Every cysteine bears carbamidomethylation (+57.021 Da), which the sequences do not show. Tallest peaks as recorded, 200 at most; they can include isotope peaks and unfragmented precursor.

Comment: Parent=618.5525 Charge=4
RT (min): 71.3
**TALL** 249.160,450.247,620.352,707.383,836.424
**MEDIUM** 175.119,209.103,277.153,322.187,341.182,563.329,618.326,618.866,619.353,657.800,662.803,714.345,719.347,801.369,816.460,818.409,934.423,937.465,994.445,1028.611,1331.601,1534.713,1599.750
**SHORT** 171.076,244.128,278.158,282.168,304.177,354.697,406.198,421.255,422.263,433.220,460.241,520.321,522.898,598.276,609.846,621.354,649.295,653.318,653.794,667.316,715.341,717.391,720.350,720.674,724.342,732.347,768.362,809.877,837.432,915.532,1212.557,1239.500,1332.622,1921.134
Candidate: YLEENREKDGVNSTESGLQFR
How sure: near certain, 99%
Modified residues: none | Formula: C104H163N31O39 | Mass error: +3.4 ppm | Matched intensity: 67% | Bond coverage: 13 of 20 | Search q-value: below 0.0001 | Stretches of unproven order: Y1-L2, E4-E7, K8-V11
Fragment annotation:
- 175.119: y1
- 322.187: y2
- 450.247: y3
- 563.329: y4
- 282.168: y4++
- 620.352: y5
- 707.383: y6
- 836.424: y7
- 937.465: y8
- 732.347: y19+++
- 277.153: b2
- 406.198: b3
- 934.423: b7
- 667.316: b11++
- 724.342: b12++
- 1534.713: b13
- 304.177: y2-H2O
- 433.220: y3-NH3
- 818.409: y7-H2O
- 460.241: y8-H2O++
- 809.877: b14-NH3++
- 249.160: a2
- 244.128: internal KD
- 278.158: b2 isotope
- 621.354: y5 isotope
- 837.432: y7 isotope
Another precursor seems to contribute: HALVVGSDVLAR, 2+, precursor 618.86. Ions: b2 209.103, b4 421.255, b5 520.321, y7 717.391, y8 816.460, y10 1028.611

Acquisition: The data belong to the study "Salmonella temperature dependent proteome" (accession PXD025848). The origin of the sample is Salmonella enterica subsp. enterica serovar Typhimurium str. 14028S. Conditions of this sample: strain: 14028s (NCTC 12023); genotype: wild type; material: whole cell lysate; treatment: growth temperature 20 °C; medium: LB medium. Proteins were digested with trypsin. These spectra were measured on Q Exactive.